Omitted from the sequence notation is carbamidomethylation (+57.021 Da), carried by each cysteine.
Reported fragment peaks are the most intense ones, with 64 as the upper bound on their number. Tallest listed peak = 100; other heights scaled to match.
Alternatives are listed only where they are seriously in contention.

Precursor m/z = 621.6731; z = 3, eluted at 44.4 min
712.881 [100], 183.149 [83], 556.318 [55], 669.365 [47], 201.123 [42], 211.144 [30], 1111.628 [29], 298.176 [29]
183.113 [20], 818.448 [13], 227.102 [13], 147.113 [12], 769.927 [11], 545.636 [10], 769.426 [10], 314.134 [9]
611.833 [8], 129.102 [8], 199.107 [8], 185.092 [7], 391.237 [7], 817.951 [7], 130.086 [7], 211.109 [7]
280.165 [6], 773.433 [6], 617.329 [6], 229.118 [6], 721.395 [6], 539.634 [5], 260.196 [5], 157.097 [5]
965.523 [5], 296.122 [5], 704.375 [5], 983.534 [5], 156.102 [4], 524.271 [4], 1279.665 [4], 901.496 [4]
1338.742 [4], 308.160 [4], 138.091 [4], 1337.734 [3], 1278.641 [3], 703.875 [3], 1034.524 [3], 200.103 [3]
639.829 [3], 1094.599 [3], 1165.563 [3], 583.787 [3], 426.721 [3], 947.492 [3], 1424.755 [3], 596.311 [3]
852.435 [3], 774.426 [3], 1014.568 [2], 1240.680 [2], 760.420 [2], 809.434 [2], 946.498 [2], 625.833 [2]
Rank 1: Q(deam)VPISPEPLQRPEMLK, probability 99%
Mods: deamidation on Q1
Chemical formula: C83H139N21O25S
Mass error: +0.2 ppm
Bonds covered: 13 of 15
Protein match: CUE domain-containing protein 2 (CUEDC2, Q9H467)
Precursor neutral mass: 1861.997 Da
Peak identities:
y1-H2O	129.10
y1-NH3	130.09
y1	147.11
int(SP-CO)	157.10
int(PI-CO)	183.15
int(SP)	185.09
int(PE-CO)	199.11
a2	201.12
b2-H2O	211.11
int(PI)	211.14
int(PE)	227.10
b2	229.12
y2	260.20
int(SPE-H2O)	296.12
a3	298.18
b3-H2O	308.16
int(SPE)	314.13
y3	391.24
int(PISPE)	524.27
y14(3+)	545.64
y9(2+)	556.32
y10-H2O(2+)	611.83
y5	617.33
y11(2+)	669.37
y12-H2O(2+)	703.88
y12-NH3(2+)	704.38
y12(2+)	712.88
int(PEPLQR)	721.40
y13-H2O(2+)	760.42
y13(2+)	769.43
y13(2+) M+1	769.93
y6	773.43
y14-NH3(2+)	809.43
y14(2+)	817.95
y14(2+) M+1	818.45
y7	901.50
y8	1014.57
y9-NH3	1094.60
y9	1111.63
y10	1240.68
y11	1337.73
y11 M+1	1338.74
y12	1424.76

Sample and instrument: Sample origin: Homo sapiens. Peptides were fragmented with HCD.